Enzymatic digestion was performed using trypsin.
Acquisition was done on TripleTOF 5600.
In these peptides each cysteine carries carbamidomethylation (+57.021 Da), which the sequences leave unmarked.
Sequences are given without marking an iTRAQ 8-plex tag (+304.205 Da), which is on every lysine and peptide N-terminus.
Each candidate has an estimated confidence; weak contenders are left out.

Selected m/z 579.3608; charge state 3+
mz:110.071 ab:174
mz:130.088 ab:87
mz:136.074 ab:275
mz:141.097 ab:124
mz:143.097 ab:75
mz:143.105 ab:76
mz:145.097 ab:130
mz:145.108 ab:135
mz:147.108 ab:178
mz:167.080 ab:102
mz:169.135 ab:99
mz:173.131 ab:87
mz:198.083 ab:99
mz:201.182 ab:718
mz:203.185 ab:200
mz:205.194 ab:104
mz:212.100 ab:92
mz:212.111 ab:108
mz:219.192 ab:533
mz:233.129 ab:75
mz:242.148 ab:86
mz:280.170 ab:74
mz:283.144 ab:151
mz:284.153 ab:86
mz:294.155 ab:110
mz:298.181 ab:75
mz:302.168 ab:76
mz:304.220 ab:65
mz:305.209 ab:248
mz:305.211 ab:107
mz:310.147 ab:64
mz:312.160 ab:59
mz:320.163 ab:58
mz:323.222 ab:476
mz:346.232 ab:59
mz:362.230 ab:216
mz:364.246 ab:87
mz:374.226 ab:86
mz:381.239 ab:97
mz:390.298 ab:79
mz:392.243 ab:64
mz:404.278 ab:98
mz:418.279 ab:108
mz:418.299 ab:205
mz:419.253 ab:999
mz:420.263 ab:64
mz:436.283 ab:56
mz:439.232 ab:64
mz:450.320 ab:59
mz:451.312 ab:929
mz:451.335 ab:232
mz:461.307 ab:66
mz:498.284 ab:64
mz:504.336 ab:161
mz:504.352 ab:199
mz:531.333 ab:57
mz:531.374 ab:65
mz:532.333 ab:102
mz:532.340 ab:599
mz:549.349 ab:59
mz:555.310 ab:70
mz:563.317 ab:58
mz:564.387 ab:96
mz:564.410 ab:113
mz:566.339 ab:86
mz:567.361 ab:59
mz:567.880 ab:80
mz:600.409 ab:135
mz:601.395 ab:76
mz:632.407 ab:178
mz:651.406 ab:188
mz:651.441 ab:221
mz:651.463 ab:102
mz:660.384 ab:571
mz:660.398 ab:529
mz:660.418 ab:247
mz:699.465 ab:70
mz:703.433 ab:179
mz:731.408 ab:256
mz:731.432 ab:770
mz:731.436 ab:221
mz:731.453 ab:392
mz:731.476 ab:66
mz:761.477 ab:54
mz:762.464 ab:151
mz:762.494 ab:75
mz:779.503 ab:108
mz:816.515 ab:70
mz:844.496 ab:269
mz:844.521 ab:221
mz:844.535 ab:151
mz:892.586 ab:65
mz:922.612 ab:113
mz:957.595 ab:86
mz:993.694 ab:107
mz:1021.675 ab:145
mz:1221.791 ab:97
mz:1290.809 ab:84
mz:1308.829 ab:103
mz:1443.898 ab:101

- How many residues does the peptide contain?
  11 residues in total.

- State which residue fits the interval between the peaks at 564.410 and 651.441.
  Observed difference: 87.031. Matching residue: serine (S). Residue mass: 87.032.

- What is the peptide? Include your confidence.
  GGLQALLQSIK, confident

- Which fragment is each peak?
  305.211: intact tag | 362.230: b1 | 381.239: y4-H2O 2+ | 419.253: b2 | 451.312: y1 | 504.352: a3 | 532.340: b3 | 564.410: y2 | 632.407: a4 | 651.441: y3 | 660.398: b4 | 731.436: b5 | 761.477: y4-H2O | 762.464: y4-NH3 | 779.503: y4 | 844.521: b6 | 892.586: y5 | 957.595: b7